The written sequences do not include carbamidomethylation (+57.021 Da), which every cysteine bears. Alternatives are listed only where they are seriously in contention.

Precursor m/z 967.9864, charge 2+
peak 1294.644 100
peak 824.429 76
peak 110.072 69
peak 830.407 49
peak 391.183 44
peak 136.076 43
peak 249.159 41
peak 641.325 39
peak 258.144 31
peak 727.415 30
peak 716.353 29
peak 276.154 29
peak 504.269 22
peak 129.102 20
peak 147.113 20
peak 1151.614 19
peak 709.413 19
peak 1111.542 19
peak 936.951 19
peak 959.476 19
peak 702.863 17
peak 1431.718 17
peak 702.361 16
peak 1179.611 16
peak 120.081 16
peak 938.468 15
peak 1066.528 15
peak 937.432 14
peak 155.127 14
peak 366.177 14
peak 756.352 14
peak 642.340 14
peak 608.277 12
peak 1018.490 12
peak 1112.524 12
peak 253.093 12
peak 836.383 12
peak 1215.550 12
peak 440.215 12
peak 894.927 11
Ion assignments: y1 = 147.113; y2 = 276.154; y3 = 391.183; y4 = 504.269; y5 = 641.325; y6 = 756.352; y9 = 1111.542; b3 = 440.215; b5 = 709.413; b6 = 824.429; b7 = 938.468; b8 = 1066.528; b9 = 1179.611; b10 = 1294.644; b11 = 1431.718; b11²⁺ = 716.353; b13²⁺ = 830.407; b14²⁺ = 894.927; y1-H2O = 129.102; y2-H2O = 258.144; a2 = 249.159; a9 = 1151.614; p-NH3²⁺ = 959.476; int DH = 253.093; int IDH = 366.177; imm. H = 110.072; imm. Y = 136.076
Peptide matches:
- YLYLRN[Deamidated]NQIDHIDEK [0.90]
- YLYLRNN[Deamidated]QIDHIDEK [0.05]
PTMs: deamidation on N6; Monoisotopic mass: 1933.9534 Da; Error: +2.5 ppm; Explained intensity: 80%; Bonds covered: 11 of 14; Protein: Lumican (LUM, P51884); Protein positions: 70-84; Order taken from the database: Y1-Y3, L4-R5

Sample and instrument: Taxon: Homo sapiens. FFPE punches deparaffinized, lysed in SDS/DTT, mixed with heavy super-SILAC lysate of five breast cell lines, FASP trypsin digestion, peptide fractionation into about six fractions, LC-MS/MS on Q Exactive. Sample details: material: breast tumour tissue (FFPE) spiked with super-SILAC mix. enzyme=trypsin. Fragmented by HCD.